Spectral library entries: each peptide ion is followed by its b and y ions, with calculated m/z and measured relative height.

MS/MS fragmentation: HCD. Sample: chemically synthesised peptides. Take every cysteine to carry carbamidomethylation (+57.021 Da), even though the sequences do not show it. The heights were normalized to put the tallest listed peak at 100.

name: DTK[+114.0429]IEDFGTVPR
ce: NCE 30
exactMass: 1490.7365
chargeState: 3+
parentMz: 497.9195
mzs: [175.119,186.124,217.082,272.172,338.692,371.240,408.690,459.220,472.288,529.309,561.259,572.304,638.338,676.378,701.346,791.405,816.373,920.447]
intensities: [7,2,12,40,4,25,2,19,35,100,4,11,13,17,7,16,18,12]
annotation: ["y1","y3++","b2","y2","y6++","y3","b6++","b3","y4","y5","b9++","b4","y10++","y6","b5","y7","b6","y8"]

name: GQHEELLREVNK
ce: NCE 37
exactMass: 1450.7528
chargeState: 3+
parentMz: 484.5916
mzs: [147.113,186.087,261.156,323.146,436.272,452.189,482.254,489.267,500.793,546.775,565.314,581.231,596.309,633.844,645.368,694.315,758.452,871.536,1000.579,1129.621]
intensities: [100,74,51,61,11,29,45,9,24,70,43,34,11,97,28,20,43,50,99,92]
annotation: ["y1","b2","y2","b3","y7++","b4","b8++","y4","y8++","b9++","y9++","b5","b10++","y10++","y5","b6","y6","y7","y8","y9"]

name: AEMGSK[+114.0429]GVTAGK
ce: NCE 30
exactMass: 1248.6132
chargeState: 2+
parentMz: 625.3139
mzs: [147.113,201.087,204.134,275.171,332.127,376.219,387.727,431.243,459.754,475.287,525.274,532.309,589.795,718.319,774.447,861.479,874.409,918.500,975.456,1046.494,1049.541]
intensities: [7,53,19,16,3,29,3,8,13,5,100,34,11,8,16,16,6,71,4,5,43]
annotation: ["y1","b2","y2","y3","b3","y4","y7++","y8++","y9++","y5","y10++","y6","y11++","b6","y7","y8","b8","y9","b9","b10","y10"]

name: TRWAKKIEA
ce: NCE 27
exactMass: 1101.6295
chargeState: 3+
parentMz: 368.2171
mzs: [219.098,222.621,258.156,322.187,330.208,386.235,442.777,444.235,460.277,507.298,515.273,588.372,643.367,659.409,771.462]
intensities: [7,9,32,9,8,66,95,30,32,100,57,28,55,14,26]
annotation: ["y2","b3++","b2","b5++","y6++","b6++","b7++","b3","y4","b8++","b4","y5","b5","y6","b6"]

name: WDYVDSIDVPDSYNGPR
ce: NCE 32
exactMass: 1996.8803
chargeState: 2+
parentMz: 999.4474
mzs: [175.119,272.172,302.114,329.193,443.236,465.177,564.245,606.299,679.272,693.331,766.304,808.358,879.388,905.411,906.408,994.415,1004.480,1093.484,1119.506,1232.591,1319.623,1434.650,1533.718,1696.781]
intensities: [5,5,85,62,4,50,7,3,8,41,3,5,2,100,80,4,32,1,45,12,18,25,7,1]
annotation: ["y1","y2","b2","y3","y4","b3","b4","y5","b5","y6","b6","y7","b7","y8","y16++","b8","y9","b9","y10","y11","y12","y13","y14","y15"]

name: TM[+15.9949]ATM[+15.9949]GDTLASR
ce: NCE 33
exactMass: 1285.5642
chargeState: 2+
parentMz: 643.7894
mzs: [175.119,249.090,262.151,320.127,333.188,421.175,433.705,446.272,484.229,519.748,547.320,568.211,593.266,662.347,719.368,740.259,866.404,967.451,1038.488]
intensities: [10,100,17,38,22,9,7,10,10,5,37,2,6,11,72,1,42,52,90]
annotation: ["y1","b2","y2","b3","y3","b4","y8++","y4","y9++","y10++","y5","b5","y11++","y6","y7","b7","y8","y9","y10"]

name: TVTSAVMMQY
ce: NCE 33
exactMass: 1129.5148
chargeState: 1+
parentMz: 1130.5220
mzs: [201.123,302.171,310.140,441.180,460.240,559.309,690.349]
intensities: [43,31,45,26,100,95,38]
annotation: ["b2","b3","y2","y3","b5","b6","b7"]

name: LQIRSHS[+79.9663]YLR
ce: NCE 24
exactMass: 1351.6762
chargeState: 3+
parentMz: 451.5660
mzs: [175.119,242.150,256.171,288.203,355.234,368.217,378.165,421.681,451.266,499.732,511.335,556.274,598.367,618.265,620.303]
intensities: [6,27,1,3,1,8,3,1,12,14,1,100,1,7,40]
annotation: ["y1","b2","b4++","y2","b3","b6++","y5++","y6++","y3","y7++","b4","y8++","b5","y4","y9++"]

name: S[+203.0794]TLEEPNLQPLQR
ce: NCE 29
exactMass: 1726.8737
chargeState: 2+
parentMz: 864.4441
mzs: [175.119,303.178,483.280,513.314,547.801,641.373,668.865,868.500,965.553,1094.595,1223.638,1336.722]
intensities: [5,3,11,49,4,14,2,3,100,23,12,3]
annotation: ["y1","y2","y8++","y4","y9++","y5","y11++","y7","y8","y9","y10","y11"]

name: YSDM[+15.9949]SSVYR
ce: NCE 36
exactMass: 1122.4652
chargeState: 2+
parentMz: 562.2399
mzs: [175.119,251.103,338.182,366.130,379.679,437.192,437.251,524.283,611.315,758.350,873.377,960.409]
intensities: [27,19,26,15,4,1,16,44,100,28,33,40]
annotation: ["y1","b2","y2","b3","y6++","y7++","y3","y4","y5","y6","y7","y8"]

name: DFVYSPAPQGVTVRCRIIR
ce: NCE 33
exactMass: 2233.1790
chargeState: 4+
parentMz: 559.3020
mzs: [175.119,263.103,362.171,485.617,509.296,525.234,541.647,570.658,615.367,625.012,658.035,679.396,727.922,763.441,811.967,855.483,937.015]
intensities: [7,53,15,53,11,2,100,76,3,37,12,5,52,13,34,13,2]
annotation: ["y1","b2","b3","y12+++","y13+++","b4","y14+++","y15+++","y10++","y16+++","y17+++","y11++","y12++","y13++","y14++","y15++","y16++"]

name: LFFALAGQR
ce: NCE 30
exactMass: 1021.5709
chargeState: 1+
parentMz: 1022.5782
mzs: [175.119,261.160,360.199,408.228,431.236,479.265,544.320,592.349,615.357,663.386,720.408]
intensities: [80,33,18,72,23,100,12,29,13,32,13]
annotation: ["y1","b2","y3","b3","y4","b4","y5","b5","y6","b6","b7"]

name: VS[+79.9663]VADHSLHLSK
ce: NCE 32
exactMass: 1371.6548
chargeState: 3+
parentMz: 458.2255
mzs: [147.113,234.145,242.648,267.074,342.706,347.229,411.235,468.749,484.288,504.267,553.801,597.372,637.300,684.404,821.463,936.490,1007.527]
intensities: [37,100,3,9,3,42,48,27,30,67,13,15,2,44,18,16,11]
annotation: ["y1","y2","y4++","b2","y6++","y3","y7++","y8++","y4","y9++","y10++","y5","y11++","y6","y7","y8","y9"]

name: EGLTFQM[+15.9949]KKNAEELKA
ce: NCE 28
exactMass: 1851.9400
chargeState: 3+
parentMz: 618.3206
mzs: [187.071,300.155,401.203,451.751,515.798,589.319,653.345,726.879,774.399,777.403,833.945,862.456]
intensities: [38,12,12,6,6,25,25,69,31,100,19,19]
annotation: ["b2","b3","b4","y8++","y9++","y5","y11++","y12++","y7","y13++","y14++","y15++"]